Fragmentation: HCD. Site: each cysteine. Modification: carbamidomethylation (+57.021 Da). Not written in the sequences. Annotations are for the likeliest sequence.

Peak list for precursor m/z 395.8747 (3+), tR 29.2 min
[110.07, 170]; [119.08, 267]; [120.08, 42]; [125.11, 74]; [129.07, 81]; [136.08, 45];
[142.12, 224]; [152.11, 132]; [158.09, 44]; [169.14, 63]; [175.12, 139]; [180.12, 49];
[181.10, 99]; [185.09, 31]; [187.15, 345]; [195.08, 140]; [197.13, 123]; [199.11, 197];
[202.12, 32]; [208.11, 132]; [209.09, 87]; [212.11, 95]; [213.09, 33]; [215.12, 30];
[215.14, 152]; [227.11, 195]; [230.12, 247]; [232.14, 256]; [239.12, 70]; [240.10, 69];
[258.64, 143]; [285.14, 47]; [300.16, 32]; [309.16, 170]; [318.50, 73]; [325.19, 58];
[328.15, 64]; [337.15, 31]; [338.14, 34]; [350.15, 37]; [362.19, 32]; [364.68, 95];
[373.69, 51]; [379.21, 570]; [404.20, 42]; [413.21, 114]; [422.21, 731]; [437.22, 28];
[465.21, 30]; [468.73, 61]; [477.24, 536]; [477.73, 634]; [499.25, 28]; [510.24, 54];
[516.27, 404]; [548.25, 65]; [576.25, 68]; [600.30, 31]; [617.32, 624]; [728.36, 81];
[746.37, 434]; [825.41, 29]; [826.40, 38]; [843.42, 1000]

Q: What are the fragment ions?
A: {"y1 +R": 175.12, "y2 +G": 232.14, "y3 +F": 379.21, "y4 +H": 516.27, "y4 2+": 258.64, "y5 +T": 617.32, "y5 2+": 309.16, "y6 +E": 746.37, "y6 2+": 373.69, "y7 +P": 843.42, "y7 2+": 422.21, "b2 +LT": 215.14, "b7 2+": 404.20, "y1-NH3": 158.09, "y2-NH3": 215.12, "y3-NH3": 362.19, "y4-NH3": 499.25, "y5-NH3": 600.30, "y5-H2O 2+": 300.16, "y6-H2O": 728.36, "y6-H2O 2+": 364.68, "y7-H2O": 825.41, "y7-NH3": 826.40, "y7-H2O 2+": 413.21, "y8-H2O 2+": 477.24, "b2-H2O": 197.13, "b3-H2O": 325.19, "a2": 187.15, "internal PE-CO": 199.11, "internal TQ-CO": 202.12, "internal PE-H2O": 209.09, "internal TQ-H2O": 212.11, "internal PE": 227.11, "internal TQ": 230.12, "internal TH": 239.12, "internal HF": 285.14, "internal PET": 328.15, "internal PETH": 465.21, "imm H": 110.07, "imm F": 120.08}

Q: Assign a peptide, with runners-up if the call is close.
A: LTQPETHFGR [confident, 99%]

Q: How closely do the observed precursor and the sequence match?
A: The mass error is +7.1 ppm, as the calculated m/z is 395.8719.

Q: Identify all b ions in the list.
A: b2 and b7.

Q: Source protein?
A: Drebrin-like protein (DBNL, Q9UJU6), residues 290 to 299.

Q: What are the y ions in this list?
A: y1, y2, y3, y4, y5, y6 and y7.